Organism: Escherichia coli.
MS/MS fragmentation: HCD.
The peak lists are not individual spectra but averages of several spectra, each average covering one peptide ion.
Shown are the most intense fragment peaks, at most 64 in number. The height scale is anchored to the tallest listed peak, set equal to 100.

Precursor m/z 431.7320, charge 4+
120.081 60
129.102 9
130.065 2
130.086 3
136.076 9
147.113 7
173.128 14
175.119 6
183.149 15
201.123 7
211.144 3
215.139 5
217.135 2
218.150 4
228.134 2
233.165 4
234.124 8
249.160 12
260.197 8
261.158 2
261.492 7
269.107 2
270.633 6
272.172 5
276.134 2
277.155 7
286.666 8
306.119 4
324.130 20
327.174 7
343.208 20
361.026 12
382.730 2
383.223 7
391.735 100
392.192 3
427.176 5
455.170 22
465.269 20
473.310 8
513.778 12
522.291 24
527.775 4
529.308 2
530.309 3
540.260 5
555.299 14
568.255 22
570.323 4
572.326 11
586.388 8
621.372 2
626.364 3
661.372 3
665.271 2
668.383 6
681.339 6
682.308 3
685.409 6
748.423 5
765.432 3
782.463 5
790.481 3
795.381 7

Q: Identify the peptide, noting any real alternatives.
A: GEHMIINFPIGSRPR
Certainty: high

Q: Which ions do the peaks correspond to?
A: imm F at 120.081, y1 at 175.119, int(PI-CO) at 183.149, int(PI) at 211.144, int(IN) at 228.134, y7³⁺ at 261.492, int(HM) at 269.107, y2 at 272.172, y5²⁺ at 286.666, b3-H2O at 306.119, b3 at 324.130, y6²⁺ at 343.208, y7-H2O²⁺ at 382.730, y7-NH3²⁺ at 383.223, y7²⁺ at 391.735, a4 at 427.176, b4 at 455.170, y8²⁺ at 465.269, y9-NH3²⁺ at 513.778, y9²⁺ at 522.291, a5 at 540.260, y5-NH3 at 555.299, b5 at 568.255, y10-NH3²⁺ at 570.323, y5 at 572.326, y11-H2O²⁺ at 626.364, y6-NH3 at 668.383, b6 at 681.339, y6 at 685.409, y7-NH3 at 765.432, y7 at 782.463, b7 at 795.381

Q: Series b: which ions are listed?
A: b3, b4, b5, b6 and b7.

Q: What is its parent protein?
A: Probable hypoxanthine oxidase XdhD (xdhD, Q46814), residues 340 to 354.